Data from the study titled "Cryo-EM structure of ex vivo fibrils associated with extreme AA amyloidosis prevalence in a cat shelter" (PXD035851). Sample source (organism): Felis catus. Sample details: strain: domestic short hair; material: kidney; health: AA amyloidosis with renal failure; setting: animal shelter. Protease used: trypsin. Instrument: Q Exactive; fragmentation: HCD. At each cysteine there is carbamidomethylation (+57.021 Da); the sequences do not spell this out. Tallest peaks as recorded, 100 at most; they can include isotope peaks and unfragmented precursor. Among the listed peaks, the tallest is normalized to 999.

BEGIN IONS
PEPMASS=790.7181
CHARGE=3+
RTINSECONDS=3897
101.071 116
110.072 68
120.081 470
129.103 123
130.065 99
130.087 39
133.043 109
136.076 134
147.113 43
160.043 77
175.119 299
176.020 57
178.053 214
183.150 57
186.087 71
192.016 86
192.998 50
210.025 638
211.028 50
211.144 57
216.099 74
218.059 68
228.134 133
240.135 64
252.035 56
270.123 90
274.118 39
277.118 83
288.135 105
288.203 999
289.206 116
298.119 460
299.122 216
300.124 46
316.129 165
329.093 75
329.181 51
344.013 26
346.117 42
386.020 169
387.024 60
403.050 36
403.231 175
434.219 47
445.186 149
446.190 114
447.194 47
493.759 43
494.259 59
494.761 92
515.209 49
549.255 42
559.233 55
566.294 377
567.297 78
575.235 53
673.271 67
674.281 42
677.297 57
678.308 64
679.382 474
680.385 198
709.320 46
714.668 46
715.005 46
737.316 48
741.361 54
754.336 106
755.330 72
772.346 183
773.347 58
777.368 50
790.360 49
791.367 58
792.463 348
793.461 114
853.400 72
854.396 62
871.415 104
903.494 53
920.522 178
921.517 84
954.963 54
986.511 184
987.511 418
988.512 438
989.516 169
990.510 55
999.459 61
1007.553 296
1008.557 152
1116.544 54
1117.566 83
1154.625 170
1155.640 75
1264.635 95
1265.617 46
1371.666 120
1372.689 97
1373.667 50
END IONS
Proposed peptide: EKADDNVVQGCFSQLLYDIR (secure, 99%)
Intensity explained: 52%
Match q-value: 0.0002
Source protein: Tetraspanin (TSPAN1, A0ABI8A6H9)
Protein positions: 190-209
Neutral mass: 2369.132 Da
Order not fixed by the main ion series: E1-A3, G10-C11
What each peak is:
Imm-Q: 101.071
Imm-F: 120.081
Imm-C(cam): 133.043
Imm-Y: 136.076
y1: 175.119
int(QG): 186.087
int(SQ): 216.099
int(GC): 218.059
int(VQ): 228.134
b2-H2O: 240.135
y2: 288.203
y2 isotope: 289.206
b3: 329.181
int(QGC): 346.117
y3: 403.231
int(VQGC): 445.186
b5: 559.233
y4: 566.294
y4 isotope: 567.297
b6: 673.271
y5: 679.382
y5 isotope: 680.385
y12-H2O++: 741.361
b7-H2O: 754.336
b7-NH3: 755.330
b7: 772.346
b7 isotope: 773.347
y6: 792.463
y6 isotope: 793.461
b8-H2O: 853.400
b8-H2O isotope: 854.396
b8: 871.415
y7-NH3: 903.494
y7: 920.522
y7 isotope: 921.517
y16-H2O++: 954.963
b9: 999.459
y8: 1007.553
y8 isotope: 1008.557
y9: 1154.625
y11: 1371.666